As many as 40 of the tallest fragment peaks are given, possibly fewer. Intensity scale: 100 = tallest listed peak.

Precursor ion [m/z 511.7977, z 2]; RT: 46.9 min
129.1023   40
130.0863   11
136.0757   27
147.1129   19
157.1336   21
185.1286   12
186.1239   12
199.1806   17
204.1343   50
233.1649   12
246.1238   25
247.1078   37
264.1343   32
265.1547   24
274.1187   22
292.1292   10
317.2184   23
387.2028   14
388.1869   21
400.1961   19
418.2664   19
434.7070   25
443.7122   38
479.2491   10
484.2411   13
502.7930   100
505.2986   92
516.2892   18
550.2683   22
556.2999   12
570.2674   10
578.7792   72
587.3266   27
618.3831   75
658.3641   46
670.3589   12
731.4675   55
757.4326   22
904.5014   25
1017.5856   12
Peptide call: QYLLSTLGK
Reliability: confident, 99%
PTMs: none
Share of listed intensity explained: 54%
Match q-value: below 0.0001
Precursor neutral mass: 1021.581 Da
Residues the ladder does not order: Q1-Y2
Ion assignments:
129.1023,y1-H2O
130.0863,y1-NH3
136.0757,Imm-Y
147.1129,y1
186.1239,y2-H2O
204.1343,y2
264.1343,a2
274.1187,b2-H2O
292.1292,b2
317.2184,y3
387.2028,b3-H2O
388.1869,b3-NH3
418.2664,y4
502.7930,prec-H2O²⁺
505.2986,y5
618.3831,y6
731.4675,y7

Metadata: The study's record names Sulfurospirillum multivorans and Sulfurospirillum cavolei NBRC 109482. Sample details: material: cells; extract: crude extract, short SDS gel cleanup. Digest: trypsin. Instrument: Orbitrap Fusion (fragmentation by HCD).